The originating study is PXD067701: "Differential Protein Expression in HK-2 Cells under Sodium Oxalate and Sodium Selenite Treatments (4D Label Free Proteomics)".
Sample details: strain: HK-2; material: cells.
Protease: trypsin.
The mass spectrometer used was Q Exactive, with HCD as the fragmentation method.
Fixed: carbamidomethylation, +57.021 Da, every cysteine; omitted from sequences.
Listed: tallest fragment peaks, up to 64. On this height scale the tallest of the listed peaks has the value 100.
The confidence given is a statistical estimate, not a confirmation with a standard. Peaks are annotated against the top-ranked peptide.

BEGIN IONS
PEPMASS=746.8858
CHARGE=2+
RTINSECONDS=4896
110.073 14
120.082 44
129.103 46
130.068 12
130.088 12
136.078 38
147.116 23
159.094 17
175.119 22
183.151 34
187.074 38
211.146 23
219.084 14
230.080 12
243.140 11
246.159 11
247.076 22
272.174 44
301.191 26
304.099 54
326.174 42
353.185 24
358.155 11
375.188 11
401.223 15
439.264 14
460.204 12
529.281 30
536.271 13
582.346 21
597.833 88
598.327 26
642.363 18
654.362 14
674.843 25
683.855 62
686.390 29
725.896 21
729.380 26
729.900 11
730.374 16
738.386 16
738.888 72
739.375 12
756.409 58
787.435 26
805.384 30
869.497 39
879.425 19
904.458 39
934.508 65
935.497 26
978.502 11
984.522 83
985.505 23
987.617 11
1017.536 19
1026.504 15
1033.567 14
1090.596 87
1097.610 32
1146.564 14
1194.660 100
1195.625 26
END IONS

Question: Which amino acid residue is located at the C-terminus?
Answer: Arginine (R)

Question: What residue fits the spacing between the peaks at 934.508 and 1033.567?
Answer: It works out to 99.059, which fits valine (V) (residue mass 99.068).

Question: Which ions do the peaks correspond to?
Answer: 175.119 (y1), 246.159 (y2), 686.390 (y6), 787.435 (y7), 934.508 (y8), 1033.567 (y9), 1090.596 (y10), 247.076 (b2), 304.099 (b3), 219.084 (a2), 120.082 (Imm-F)

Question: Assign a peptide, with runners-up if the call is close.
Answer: DMGVGVFTPTIEAR (almost certain)

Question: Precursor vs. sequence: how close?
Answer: Expected m/z 746.8769; deviation +12.0 ppm.